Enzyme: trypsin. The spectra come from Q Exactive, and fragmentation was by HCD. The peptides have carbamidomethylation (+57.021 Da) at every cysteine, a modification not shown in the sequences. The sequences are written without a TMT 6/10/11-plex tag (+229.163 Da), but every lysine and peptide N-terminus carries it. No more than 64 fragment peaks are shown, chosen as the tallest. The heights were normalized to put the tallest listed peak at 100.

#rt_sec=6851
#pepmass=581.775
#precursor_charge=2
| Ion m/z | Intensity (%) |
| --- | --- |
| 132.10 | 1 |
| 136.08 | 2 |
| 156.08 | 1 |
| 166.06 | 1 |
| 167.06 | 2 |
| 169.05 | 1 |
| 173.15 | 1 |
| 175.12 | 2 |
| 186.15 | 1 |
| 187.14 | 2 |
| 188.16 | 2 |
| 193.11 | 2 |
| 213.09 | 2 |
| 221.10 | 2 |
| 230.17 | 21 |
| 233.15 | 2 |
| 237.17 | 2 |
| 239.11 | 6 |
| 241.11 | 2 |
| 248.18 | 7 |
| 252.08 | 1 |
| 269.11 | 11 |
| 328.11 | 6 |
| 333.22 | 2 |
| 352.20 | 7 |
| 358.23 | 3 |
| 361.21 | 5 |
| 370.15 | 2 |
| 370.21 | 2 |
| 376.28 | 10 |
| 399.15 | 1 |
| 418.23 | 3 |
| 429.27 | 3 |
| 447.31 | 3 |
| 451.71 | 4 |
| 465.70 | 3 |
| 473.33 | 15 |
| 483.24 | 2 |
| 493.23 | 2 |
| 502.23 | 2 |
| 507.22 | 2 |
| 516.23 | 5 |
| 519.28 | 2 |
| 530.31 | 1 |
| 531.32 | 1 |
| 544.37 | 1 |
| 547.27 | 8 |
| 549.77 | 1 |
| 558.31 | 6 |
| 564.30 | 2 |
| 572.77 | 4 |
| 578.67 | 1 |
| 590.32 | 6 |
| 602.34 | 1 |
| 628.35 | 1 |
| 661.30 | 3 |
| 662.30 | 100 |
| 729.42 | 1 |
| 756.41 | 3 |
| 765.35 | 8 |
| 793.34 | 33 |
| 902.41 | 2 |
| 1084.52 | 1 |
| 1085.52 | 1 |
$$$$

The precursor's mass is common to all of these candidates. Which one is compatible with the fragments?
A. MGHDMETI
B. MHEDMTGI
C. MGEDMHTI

Result: C, MGEDMHTI. Matched b and y fragment ions: 7 for A, 3 for B and 10 for C.

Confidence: 99%
Assigned peaks:
b4 662.30
b5 793.34
whole tag 230.17
internal MH 269.11
b3 547.27
a5 765.35
y3-H2O 352.20
internal HT 239.11
b7^2 516.23
b1 361.21
p-H2O^2 572.77
b6^2 465.70
b2 418.23
y2 233.15
y3 370.21
y4-H2O 483.24
a1 333.22
a3 519.28
internal MH-CO 241.11
b7-H2O^2 507.22
internal HT-H2O 221.10
internal MHT 370.15
y1 132.10